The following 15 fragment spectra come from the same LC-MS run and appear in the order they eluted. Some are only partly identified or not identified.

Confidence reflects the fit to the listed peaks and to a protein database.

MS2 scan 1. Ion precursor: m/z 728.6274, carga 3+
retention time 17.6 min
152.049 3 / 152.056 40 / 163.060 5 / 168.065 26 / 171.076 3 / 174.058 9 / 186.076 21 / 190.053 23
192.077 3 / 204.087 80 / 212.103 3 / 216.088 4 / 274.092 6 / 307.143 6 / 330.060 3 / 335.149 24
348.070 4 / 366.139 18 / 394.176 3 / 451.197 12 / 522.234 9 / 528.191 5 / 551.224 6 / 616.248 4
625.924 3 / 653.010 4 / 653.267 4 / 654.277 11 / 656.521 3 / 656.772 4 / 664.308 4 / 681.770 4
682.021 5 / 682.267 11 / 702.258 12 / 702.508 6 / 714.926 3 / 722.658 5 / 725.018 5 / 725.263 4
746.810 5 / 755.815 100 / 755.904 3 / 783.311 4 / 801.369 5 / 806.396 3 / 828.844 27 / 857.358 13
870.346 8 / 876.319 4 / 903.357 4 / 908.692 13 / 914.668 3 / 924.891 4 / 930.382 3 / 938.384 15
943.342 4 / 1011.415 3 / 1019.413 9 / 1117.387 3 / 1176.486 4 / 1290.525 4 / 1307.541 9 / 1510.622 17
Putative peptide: SNSSMHITDC(+57.02)R, glycosylated (about 876 Da of glycan, composition uncertain)
ID confidence: 0.90
Marked peaks:
168.065  oxonium HexNAc-2H2O
186.076  oxonium HexNAc-H2O
204.087  oxonium HexNAc
335.149  y2
366.139  oxonium HexHexNAc
528.191  oxonium Hex2HexNAc
551.224  y4
625.924  Y3^3
654.277  Y0^2
664.308  y5
755.815  Y1^2
801.369  y6
828.844  Y1+Fuc^2
857.358  Y2^2
930.382  Y2+Fuc^2
938.384  Y3^2
1019.413  Y4^2
1307.541  Y0
1510.622  Y1

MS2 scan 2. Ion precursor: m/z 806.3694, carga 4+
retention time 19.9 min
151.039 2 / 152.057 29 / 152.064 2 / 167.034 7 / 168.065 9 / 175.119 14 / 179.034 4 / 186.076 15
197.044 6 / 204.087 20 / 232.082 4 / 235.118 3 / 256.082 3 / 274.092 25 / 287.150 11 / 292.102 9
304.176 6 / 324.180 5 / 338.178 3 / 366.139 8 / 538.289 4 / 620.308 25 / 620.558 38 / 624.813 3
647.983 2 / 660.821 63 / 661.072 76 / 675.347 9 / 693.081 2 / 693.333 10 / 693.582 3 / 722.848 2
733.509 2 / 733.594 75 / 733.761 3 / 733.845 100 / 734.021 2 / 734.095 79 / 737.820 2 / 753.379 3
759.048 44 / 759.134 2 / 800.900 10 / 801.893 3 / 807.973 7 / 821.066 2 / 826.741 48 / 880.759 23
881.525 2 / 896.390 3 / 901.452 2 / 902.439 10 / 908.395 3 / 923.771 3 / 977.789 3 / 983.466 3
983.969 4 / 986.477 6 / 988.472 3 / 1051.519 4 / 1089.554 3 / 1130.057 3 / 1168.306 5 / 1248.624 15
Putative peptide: no reliable match

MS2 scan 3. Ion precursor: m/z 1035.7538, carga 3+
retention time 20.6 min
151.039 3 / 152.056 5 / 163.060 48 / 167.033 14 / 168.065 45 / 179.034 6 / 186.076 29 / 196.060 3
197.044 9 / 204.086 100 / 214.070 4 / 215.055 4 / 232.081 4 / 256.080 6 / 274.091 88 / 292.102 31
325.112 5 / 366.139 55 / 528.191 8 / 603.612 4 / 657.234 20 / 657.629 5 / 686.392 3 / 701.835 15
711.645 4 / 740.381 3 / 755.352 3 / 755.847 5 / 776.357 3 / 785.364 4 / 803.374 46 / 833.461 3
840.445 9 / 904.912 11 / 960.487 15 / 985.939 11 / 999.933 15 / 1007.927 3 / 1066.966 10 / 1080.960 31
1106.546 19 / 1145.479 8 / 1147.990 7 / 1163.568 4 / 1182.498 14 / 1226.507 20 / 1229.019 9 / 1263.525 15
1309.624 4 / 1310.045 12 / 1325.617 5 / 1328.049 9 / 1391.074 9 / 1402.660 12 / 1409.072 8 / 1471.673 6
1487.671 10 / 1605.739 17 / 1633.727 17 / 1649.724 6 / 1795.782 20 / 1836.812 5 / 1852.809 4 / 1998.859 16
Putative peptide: no reliable match

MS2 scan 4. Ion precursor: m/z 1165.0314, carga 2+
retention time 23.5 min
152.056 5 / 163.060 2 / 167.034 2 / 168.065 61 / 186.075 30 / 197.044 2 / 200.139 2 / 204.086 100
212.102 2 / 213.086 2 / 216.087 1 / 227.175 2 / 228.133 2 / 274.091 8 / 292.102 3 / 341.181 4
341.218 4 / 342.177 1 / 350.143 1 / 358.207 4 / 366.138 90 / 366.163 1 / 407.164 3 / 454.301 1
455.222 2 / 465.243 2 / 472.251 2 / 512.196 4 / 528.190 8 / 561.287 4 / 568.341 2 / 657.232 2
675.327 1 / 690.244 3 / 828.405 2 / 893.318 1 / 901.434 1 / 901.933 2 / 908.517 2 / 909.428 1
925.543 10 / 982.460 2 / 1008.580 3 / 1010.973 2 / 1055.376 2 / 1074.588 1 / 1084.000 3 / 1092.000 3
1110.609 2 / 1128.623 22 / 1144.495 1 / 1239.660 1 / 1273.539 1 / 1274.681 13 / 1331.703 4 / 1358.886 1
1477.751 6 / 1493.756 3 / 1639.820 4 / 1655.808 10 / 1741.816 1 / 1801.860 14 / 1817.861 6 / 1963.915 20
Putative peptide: LLNINPNK plus an N-glycan near 1404 Da; its composition is open
ID confidence: 0.90
Marked peaks:
168.065  oxonium HexNAc-2H2O
186.075  oxonium HexNAc-H2O
200.139  LN-28 internal
204.086  oxonium HexNAc
212.102  NP internal
227.175  b2
228.133  LN internal
341.181  y3-17
341.218  b3
342.177  NIN internal
358.207  y3
366.138  oxonium HexHexNAc
454.301  b4
455.222  y4-17
472.251  y4
512.196  oxonium HexHexNAcFuc
528.190  oxonium Hex2HexNAc
568.341  b5
828.405  Y4^2
909.428  Y5^2
925.543  Y0
1128.623  Y1
1274.681  Y1+Fuc
1331.703  Y2
1477.751  Y2+Fuc
1493.756  Y3
1655.808  Y4
1817.861  Y5

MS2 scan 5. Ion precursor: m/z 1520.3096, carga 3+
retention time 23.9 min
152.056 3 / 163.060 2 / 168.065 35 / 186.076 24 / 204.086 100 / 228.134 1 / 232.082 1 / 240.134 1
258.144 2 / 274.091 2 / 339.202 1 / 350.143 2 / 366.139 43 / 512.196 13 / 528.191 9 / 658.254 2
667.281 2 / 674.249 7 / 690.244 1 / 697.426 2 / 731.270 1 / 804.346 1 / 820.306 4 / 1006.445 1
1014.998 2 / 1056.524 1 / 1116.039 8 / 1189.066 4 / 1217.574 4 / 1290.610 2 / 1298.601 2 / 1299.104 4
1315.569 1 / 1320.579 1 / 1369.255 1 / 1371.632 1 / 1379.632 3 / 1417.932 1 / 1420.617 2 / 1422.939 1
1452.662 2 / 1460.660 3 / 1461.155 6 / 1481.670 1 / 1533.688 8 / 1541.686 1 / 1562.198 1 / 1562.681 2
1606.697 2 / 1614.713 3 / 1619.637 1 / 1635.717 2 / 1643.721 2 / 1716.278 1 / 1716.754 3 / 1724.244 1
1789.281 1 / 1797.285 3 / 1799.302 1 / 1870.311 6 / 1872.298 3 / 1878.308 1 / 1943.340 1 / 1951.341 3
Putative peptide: VASVININPNTTHSTGSC(+57.02)R carrying about 2530 Da of N-glycan of unsettled composition, taking the precursor as the M+1 isotope peak
ID confidence: 0.90
Marked peaks:
168.065  oxonium HexNAc-2H2O
186.076  oxonium HexNAc-H2O
204.086  oxonium HexNAc
228.134  IN internal
240.134  b3-18
258.144  b3
274.091  oxonium NeuAc-H2O
339.202  b4-18
366.139  oxonium HexHexNAc
512.196  oxonium HexHexNAcFuc
528.191  oxonium Hex2HexNAc
667.281  y6
697.426  b7
804.346  y7
1006.445  y9
1116.039  Y1^2
1189.066  Y1+Fuc^2
1217.574  Y2^2
1290.610  Y2+Fuc^2
1298.601  Y3^2
1299.104  Y3^2+i
1379.632  Y4^2
1460.660  Y5^2
1461.155  Y5^2+i
1541.686  y14-17

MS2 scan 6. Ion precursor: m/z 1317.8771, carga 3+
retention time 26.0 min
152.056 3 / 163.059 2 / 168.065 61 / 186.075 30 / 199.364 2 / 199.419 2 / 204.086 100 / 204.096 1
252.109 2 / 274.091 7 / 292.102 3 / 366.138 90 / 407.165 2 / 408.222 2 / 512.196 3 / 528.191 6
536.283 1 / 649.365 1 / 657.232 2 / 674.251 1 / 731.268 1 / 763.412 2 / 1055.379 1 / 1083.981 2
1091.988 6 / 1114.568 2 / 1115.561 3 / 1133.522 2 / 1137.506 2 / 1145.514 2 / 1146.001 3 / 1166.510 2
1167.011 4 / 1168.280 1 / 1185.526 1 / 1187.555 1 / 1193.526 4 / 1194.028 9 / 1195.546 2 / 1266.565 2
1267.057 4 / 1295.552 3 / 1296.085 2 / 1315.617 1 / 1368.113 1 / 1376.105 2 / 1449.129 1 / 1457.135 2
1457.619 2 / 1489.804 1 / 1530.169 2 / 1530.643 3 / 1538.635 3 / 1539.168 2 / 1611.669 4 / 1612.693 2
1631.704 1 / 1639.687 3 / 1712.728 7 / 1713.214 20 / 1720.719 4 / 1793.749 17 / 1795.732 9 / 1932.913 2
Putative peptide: NHTC(+57.02)NLQQTC(+57.02)YNLQGGFK with an N-glycan of about 1769 Da, composition not settled
ID confidence: 0.90
Marked peaks:
168.065  oxonium HexNAc-2H2O
186.075  oxonium HexNAc-H2O
204.086  oxonium HexNAc
252.109  b2
366.138  oxonium HexHexNAc
408.222  y4
512.196  oxonium HexHexNAcFuc
528.191  oxonium Hex2HexNAc
536.283  y5
649.365  y6
763.412  y7
1091.988  Y0^2
1187.555  y10
1193.526  Y1^2
1194.028  Y1^2+i
1266.565  Y1+Fuc^2
1267.057  Y1+Fuc^2+i
1315.617  y11
1368.113  Y2+Fuc^2
1376.105  Y3^2
1457.135  Y4^2

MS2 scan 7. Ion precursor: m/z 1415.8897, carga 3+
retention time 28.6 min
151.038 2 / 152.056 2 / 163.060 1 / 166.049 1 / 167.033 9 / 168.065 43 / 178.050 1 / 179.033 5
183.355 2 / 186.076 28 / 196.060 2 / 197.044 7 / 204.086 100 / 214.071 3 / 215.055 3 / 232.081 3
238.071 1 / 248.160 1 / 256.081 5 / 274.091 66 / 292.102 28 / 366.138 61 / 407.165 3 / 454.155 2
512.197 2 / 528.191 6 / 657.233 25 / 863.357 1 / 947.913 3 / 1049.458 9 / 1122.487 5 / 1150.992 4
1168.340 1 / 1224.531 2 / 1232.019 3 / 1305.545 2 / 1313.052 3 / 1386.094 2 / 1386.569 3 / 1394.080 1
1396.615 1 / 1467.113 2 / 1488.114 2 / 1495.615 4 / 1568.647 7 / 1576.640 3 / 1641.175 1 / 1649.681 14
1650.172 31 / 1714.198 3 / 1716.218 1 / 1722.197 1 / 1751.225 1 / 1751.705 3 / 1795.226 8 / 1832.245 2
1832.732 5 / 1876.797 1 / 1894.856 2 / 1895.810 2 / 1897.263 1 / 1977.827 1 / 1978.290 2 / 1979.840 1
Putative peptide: none found

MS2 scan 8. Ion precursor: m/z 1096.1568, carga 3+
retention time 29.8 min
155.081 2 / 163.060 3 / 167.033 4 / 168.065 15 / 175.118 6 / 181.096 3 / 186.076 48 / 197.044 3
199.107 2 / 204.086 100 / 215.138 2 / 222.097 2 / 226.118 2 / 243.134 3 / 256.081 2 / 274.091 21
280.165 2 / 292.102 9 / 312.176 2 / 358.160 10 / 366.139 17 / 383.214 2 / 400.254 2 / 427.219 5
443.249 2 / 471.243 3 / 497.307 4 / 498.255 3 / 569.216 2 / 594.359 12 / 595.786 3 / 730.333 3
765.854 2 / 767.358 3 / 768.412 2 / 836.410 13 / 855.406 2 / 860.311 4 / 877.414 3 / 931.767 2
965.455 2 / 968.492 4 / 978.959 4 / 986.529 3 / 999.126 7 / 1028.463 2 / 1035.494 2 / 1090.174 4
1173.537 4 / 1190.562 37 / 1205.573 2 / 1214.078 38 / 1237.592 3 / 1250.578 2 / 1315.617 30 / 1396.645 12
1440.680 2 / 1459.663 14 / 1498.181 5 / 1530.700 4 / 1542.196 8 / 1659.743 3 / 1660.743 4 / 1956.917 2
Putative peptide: LEDLPT(+859.31)VEAPGDPQEPQNNAHR
ID confidence: 0.90
Modified residues: O-linked sugar of composition HexNAc2Hex1NeuAc1 on T6
Formula: C135H212N34O61
Marked peaks:
155.081  PG internal
168.065  oxonium HexNAc-2H2O
175.118  y1
181.096  PT-18 internal
186.076  oxonium HexNAc-H2O
199.107  PT internal
204.086  oxonium HexNAc
215.138  a2
226.118  PQ internal
243.134  b2
274.091  oxonium NeuAc-H2O
292.102  oxonium NeuAc
312.176  y2
358.160  b3
366.139  oxonium HexHexNAc
383.214  y3
427.219  DLPT internal
443.249  a4
471.243  b4
498.255  PTVEA internal
595.786  y10^2
730.333  y13^2
765.854  y14^2
768.412  b7
836.410  y7
877.414  Y1^3
965.455  y8
968.492  b9
978.959  y18^2
1035.494  y19^2
1173.537  y10-17
1190.562  y10
1214.078  Y0^2
1237.592  b12
1315.617  Y1^2
1459.663  y13
1530.700  y14
1659.743  y15
1660.743  y15+i
1956.917  y18

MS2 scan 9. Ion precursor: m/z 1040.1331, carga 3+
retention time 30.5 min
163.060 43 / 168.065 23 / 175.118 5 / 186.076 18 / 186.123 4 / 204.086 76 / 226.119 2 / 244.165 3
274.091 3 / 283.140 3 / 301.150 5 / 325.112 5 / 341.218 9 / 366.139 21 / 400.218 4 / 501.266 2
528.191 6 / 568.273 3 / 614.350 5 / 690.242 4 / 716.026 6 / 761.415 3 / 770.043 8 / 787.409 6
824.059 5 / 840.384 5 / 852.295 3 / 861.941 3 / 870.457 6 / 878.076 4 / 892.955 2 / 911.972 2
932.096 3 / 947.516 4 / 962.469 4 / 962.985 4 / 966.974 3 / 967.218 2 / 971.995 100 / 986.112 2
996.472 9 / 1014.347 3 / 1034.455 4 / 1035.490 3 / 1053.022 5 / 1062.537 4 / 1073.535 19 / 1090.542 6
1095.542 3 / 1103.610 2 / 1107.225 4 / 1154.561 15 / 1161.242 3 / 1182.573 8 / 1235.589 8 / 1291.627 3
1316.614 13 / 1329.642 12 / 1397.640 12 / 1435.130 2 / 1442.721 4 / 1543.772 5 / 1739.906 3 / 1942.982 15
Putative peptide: GKDVTIFSVGVYNANR, glycosylated (about 1378 Da of glycan, composition uncertain)
ID confidence: 0.90
Marked peaks:
168.065  oxonium HexNAc-2H2O
175.118  y1
186.076  oxonium HexNAc-H2O
186.123  b2
204.086  oxonium HexNAc
283.140  b3-18
301.150  b3
366.139  oxonium HexHexNAc
400.218  b4
501.266  b5
528.191  oxonium Hex2HexNAc
614.350  b6
716.026  Y2^3
761.415  b7
770.043  Y3^3
824.059  Y4^3
870.457  Y0^2
878.076  Y5^3
947.516  b9
962.469  y9-17
971.995  Y1^2
1073.535  Y2^2
1103.610  b11
1154.561  Y3^2
1235.589  Y4^2
1316.614  Y5^2
1739.906  Y0
1942.982  Y1

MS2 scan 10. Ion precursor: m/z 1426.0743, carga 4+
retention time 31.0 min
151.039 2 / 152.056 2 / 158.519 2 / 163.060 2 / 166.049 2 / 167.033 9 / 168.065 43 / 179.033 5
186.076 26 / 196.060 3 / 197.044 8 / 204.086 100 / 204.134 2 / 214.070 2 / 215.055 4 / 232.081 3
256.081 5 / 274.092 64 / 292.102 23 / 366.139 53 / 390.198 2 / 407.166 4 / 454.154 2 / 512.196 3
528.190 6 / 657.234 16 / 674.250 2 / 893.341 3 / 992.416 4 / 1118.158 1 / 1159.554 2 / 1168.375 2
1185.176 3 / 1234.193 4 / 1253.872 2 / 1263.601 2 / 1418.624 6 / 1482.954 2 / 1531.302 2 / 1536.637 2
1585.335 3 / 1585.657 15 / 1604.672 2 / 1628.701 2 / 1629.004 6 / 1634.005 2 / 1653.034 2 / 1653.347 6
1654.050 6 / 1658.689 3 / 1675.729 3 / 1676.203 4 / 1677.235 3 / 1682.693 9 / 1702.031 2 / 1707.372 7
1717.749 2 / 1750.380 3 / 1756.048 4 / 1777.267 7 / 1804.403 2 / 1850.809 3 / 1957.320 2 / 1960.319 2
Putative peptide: unknown

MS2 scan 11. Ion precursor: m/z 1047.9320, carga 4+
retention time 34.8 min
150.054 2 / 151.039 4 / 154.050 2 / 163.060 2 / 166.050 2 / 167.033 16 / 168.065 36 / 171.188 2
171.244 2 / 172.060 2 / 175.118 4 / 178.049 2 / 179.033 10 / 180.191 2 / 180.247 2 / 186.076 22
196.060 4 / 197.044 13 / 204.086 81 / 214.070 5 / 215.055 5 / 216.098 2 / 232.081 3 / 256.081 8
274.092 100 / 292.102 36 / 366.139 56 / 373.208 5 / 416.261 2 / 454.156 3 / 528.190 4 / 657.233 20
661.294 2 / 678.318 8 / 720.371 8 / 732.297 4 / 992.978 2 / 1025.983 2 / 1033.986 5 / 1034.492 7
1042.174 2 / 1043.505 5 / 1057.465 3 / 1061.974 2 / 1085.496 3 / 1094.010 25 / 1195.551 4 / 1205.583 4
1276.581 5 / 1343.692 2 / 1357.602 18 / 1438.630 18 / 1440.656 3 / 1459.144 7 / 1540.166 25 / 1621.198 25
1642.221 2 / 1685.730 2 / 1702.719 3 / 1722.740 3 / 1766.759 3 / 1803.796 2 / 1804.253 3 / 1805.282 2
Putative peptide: no reliable match

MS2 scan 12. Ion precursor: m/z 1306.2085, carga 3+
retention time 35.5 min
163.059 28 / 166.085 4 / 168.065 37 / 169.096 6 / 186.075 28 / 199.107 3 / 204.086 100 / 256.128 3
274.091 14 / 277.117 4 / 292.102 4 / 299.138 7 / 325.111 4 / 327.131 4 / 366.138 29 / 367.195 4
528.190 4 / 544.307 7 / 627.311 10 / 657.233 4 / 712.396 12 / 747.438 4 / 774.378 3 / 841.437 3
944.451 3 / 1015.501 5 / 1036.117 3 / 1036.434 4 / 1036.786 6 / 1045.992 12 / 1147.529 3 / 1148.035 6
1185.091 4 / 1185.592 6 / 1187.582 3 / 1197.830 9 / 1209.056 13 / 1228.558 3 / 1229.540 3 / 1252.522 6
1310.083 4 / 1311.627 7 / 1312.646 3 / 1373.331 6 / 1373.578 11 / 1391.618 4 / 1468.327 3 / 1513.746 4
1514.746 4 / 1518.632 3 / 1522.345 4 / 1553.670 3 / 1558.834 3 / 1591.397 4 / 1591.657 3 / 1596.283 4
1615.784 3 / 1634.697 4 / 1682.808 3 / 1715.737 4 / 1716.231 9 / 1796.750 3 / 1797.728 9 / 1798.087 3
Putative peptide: YYPPNGTFSLHYFPYYGK, glycosylated (about 1703 Da of glycan, composition uncertain)
ID confidence: 0.90
Marked peaks:
168.065  oxonium HexNAc-2H2O
186.075  oxonium HexNAc-H2O
204.086  oxonium HexNAc
299.138  a2
327.131  b2
366.138  oxonium HexHexNAc
367.195  y3
528.190  oxonium Hex2HexNAc
627.311  y5
774.378  y6
944.451  y16^2
1036.117  Y5^3
1187.582  y9
1209.056  Y1^2
1391.618  Y3^2
1553.670  Y5^2

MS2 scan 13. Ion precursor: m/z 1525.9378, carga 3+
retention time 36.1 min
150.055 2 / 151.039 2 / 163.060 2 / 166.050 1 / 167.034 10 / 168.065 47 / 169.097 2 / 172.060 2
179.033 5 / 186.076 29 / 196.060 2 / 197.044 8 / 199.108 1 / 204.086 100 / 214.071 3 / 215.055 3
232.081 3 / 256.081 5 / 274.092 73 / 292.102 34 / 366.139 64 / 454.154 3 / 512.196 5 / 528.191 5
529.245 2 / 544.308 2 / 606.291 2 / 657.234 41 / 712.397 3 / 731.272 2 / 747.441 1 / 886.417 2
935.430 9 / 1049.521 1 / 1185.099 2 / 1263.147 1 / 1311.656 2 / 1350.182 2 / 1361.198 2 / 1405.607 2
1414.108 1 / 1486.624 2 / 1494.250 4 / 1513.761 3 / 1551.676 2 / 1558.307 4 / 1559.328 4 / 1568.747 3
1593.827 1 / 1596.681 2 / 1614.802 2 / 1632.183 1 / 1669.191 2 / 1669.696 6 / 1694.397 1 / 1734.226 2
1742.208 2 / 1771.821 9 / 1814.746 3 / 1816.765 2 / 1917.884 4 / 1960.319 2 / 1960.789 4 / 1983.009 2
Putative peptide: no peptide assigned

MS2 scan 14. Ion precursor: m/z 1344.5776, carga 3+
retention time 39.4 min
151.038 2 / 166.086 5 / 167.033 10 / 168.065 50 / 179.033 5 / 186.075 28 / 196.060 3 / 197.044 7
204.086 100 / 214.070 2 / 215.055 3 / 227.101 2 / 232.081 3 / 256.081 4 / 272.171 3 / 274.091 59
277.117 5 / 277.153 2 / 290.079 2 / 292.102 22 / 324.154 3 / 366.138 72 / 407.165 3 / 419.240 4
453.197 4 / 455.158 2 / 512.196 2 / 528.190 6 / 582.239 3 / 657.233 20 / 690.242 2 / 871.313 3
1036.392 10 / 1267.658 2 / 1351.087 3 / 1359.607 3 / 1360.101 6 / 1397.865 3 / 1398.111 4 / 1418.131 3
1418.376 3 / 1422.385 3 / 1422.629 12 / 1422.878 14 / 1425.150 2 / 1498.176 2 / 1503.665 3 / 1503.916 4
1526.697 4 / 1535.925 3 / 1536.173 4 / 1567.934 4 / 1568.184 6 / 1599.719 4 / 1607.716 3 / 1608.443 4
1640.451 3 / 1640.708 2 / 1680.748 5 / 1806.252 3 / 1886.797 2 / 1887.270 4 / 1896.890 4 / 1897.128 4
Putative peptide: no reliable match

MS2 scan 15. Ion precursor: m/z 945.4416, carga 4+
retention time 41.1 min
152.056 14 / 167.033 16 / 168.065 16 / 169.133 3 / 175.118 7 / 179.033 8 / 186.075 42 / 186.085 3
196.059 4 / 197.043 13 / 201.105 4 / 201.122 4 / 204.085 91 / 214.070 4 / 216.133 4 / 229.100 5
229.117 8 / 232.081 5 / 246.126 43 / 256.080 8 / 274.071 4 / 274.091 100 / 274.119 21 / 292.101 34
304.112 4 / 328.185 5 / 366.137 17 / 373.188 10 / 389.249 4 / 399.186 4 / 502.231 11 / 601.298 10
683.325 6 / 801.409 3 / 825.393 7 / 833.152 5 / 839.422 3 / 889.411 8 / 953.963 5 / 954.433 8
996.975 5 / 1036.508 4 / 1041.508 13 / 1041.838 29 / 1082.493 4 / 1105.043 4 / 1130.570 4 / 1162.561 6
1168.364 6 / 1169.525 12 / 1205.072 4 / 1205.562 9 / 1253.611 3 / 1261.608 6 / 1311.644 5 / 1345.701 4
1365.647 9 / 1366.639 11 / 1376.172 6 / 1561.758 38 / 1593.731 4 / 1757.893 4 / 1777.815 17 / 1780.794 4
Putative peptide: C(+57.02)IVEVISDTLSKPSPMPVSQEC(+57.02)FETLR and O-linked sugar of composition HexNAc1Hex1NeuAc1 (+656.228 Da), position not fixed by the fragments
ID confidence: 0.90
Marked peaks:
168.065  oxonium HexNAc-2H2O
175.118  y1
186.075  oxonium HexNAc-H2O
201.105  PM-28 internal
201.122  IS internal
204.085  oxonium HexNAc
216.133  SK internal
229.100  PM internal
229.117  VE internal
246.126  a2
274.091  oxonium NeuAc-H2O
274.119  b2
292.101  oxonium NeuAc
304.112  SDT internal
328.185  VEV internal
366.137  oxonium HexHexNAc
373.188  b3
389.249  y3
502.231  b4
601.298  b5
683.325  y11^2
801.409  b7
825.393  y6
889.411  y15^2
954.433  y7
996.975  y17^2
1041.508  Y0^3
1041.838  Y0^3+i
1082.493  y8
1130.570  b10
1169.525  y9
1205.072  y21^2
1261.608  y22^2
1345.701  b12
1365.647  y11
1366.639  y11+i
1561.758  Y0^2
1593.731  y13
1757.893  b16
1777.815  y15

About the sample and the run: The digesting enzyme was trypsin. Fragment ions were generated by HCD.